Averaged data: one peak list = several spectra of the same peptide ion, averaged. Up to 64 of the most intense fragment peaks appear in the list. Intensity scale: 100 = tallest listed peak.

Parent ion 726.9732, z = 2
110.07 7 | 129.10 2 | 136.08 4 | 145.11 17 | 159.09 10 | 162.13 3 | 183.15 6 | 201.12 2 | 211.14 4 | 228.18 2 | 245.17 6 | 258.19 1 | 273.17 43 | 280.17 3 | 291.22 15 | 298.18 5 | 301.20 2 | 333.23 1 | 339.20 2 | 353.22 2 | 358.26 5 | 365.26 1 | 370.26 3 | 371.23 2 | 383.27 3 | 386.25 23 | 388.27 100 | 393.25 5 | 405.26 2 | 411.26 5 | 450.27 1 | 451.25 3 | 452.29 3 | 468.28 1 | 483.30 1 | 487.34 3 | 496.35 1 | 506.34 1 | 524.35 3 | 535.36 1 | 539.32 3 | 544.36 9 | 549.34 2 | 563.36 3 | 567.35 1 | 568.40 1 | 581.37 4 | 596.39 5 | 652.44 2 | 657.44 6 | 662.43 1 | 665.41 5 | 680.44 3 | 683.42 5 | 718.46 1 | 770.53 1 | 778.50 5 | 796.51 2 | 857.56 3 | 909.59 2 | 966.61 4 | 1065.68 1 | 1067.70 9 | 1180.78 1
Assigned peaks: 291.22 [y1] | 388.27 [y2] | 487.34 [y3] | 544.36 [y4] | 657.44 [y5] | 770.53 [y6] | 857.56 [y7] | 1067.70 [y9] | 1180.78 [y10] | 273.17 [b1] | 386.25 [b2] | 483.30 [b3] | 596.39 [b4] | 683.42 [b5] | 796.51 [b6] | 909.59 [b7] | 966.61 [b8] | 1065.68 [b9] | 370.26 [y2-H2O] | 665.41 [b5-H2O] | 778.50 [b6-H2O] | 245.17 [a1] | 358.26 [a2] | 568.40 [a4] | 718.46 [prec-NH3++] | 183.15 [internal-IP-CO] | 201.12 [internal-IS] | 211.14 [internal-IP] | 280.17 [internal-PIS-H2O] | 298.18 [internal-PIS] | 371.23 [internal-SIIG] | 383.27 [internal-IIGV] | 411.26 [internal-IPIS] | 524.35 [internal-PISII] | 581.37 [internal-PISIIG] | 145.11 [intact tag]
Peptide matches: {"(itraq4)-QIPISIIGVPK(itraq4)": "high"}
Modifications: an iTRAQ 4-plex tag on the N-terminus and an iTRAQ 4-plex tag on K11; Theoretical neutral mass: 1451.9319 Da; Explained intensity: 81%; Bonds covered: 10 of 10; Order taken from the database: none

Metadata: Origin (species): Plasmodium falciparum. Ions fragmented via HCD.